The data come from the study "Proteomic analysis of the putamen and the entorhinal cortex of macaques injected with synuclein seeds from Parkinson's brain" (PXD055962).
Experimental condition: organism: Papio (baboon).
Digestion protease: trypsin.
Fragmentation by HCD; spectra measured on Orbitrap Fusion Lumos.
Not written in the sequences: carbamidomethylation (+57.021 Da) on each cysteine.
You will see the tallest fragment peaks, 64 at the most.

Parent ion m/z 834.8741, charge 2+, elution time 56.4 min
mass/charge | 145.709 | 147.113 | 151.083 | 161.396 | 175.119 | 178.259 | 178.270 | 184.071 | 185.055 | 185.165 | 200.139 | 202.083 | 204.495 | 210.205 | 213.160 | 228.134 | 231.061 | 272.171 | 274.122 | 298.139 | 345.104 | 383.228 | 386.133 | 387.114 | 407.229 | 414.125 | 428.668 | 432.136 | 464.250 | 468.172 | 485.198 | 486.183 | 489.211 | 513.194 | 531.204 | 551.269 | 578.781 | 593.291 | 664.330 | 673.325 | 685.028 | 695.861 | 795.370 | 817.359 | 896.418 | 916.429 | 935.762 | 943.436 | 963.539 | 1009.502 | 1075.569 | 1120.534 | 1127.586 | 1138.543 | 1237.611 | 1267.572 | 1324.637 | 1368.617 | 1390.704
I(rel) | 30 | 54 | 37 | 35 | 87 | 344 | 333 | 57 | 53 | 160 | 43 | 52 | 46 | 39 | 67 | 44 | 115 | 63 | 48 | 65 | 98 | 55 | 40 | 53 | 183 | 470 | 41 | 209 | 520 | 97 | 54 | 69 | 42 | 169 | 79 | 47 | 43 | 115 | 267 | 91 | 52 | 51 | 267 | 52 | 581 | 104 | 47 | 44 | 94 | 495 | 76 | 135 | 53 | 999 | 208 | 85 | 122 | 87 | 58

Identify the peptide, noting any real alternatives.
{"DDNSVELTMAEGPYK": "99%"}

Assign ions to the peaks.
147.113,y1
184.071,internal NS-H2O
202.083,internal NS
231.061,b2
345.104,b3
407.229,y3
414.125,b4-H2O
432.136,b4
464.250,y4
513.194,b5-H2O
531.204,b5
593.291,y5
664.330,y6
795.370,y7
896.418,y8
1009.502,y9
1120.534,y10-H2O
1138.543,y10
1237.611,y11
1324.637,y12

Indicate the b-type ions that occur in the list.
b2, b3, b4 and b5.

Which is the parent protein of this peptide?
Neutral alpha-glucosidase AB (GANAB, A0A096MPA8, Papio anubis), residues 134 to 148.

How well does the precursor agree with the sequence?
The error is -0.7 ppm, given a calculated m/z of 834.8747.

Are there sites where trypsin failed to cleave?
Zero.